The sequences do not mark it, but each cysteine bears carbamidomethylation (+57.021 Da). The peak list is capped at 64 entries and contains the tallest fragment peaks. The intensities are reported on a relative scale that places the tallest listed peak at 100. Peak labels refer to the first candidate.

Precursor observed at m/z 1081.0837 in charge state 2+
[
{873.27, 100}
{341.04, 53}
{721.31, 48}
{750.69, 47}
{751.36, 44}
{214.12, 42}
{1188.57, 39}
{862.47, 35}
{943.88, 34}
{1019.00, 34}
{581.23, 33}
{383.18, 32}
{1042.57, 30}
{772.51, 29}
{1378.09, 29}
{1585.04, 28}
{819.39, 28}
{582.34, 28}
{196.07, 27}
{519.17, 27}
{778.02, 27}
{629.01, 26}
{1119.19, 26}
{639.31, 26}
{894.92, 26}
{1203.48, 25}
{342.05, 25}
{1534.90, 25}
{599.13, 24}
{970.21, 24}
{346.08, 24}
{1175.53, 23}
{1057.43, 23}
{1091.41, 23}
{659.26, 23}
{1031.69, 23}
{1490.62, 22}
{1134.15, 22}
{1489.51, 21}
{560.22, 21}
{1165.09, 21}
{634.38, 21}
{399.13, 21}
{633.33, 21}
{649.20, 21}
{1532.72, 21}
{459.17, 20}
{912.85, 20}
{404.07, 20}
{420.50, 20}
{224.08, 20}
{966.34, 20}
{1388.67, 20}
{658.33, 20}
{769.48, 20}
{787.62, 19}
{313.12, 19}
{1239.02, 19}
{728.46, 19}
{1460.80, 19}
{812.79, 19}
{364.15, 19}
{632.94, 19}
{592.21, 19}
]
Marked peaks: y7 at 728.46, y9 at 966.34, y3-18 at 313.12, b2-18 at 224.08, a2 at 214.12, a7 at 639.31
Sequence: QILSGPAQLDDGTHNLLGALK
Estimated confidence: tentative

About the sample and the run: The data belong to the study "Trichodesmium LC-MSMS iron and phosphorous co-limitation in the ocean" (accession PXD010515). Organism: Trichodesmium erythraeum IMS101. Sample conditions: strain: IMS101. Proteolysis was carried out with trypsin. Data acquired on Orbitrap Fusion. Fragment tolerance: 0.5 m/z.